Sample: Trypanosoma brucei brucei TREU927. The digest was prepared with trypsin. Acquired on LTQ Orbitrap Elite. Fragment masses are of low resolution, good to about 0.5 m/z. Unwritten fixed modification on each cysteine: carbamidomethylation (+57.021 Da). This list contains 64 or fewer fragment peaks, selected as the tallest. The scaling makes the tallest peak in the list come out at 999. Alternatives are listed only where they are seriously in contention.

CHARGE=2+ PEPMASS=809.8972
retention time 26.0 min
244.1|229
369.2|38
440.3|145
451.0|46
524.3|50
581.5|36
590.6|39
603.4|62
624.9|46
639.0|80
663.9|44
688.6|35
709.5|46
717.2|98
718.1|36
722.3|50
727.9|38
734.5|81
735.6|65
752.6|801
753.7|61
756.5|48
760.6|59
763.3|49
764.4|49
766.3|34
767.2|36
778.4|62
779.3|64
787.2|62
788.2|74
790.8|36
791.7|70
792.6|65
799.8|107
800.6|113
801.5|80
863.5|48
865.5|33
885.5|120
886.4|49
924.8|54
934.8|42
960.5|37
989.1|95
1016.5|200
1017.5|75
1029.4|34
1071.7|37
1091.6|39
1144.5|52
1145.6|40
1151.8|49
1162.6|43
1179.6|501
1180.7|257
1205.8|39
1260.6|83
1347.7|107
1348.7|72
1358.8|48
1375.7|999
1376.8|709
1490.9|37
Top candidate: DREQLNEMYPVPK
Confidence: secure, 99%
Modified residues: none | Calculated mass: 1617.7821 Da | Share of listed intensity explained: 69% | Cleavages seen: 8 of 12 | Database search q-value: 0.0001 | Protein match: Cytochrome C oxidase assembly protein, putative (Tb10.70.4380, Q38BT4) | Location: 90-102 | Species: Trypanosoma brucei | Precursor neutral mass: 1617.780 Da | Order taken from the database: E3-N6, P12-K13
Peaks accounted for: 1375.7 b11, 752.6 y12++, 1376.8 b11 isotope, 1179.6 b9, 1180.7 b9 isotope, 244.1 a2 or y2, 1016.5 b8, 440.3 y4, 885.5 b7, 800.6 prec-H2O++, 1347.7 y11, 734.5 y6, 639.0 b10++, 1017.5 b8 isotope, 1348.7 y11 isotope, 603.4 y5, 886.4 b7 isotope, 863.5 y7, 1358.8 b11-NH3, 756.5 b6, 1162.6 b9-NH3, 960.5 y8-NH3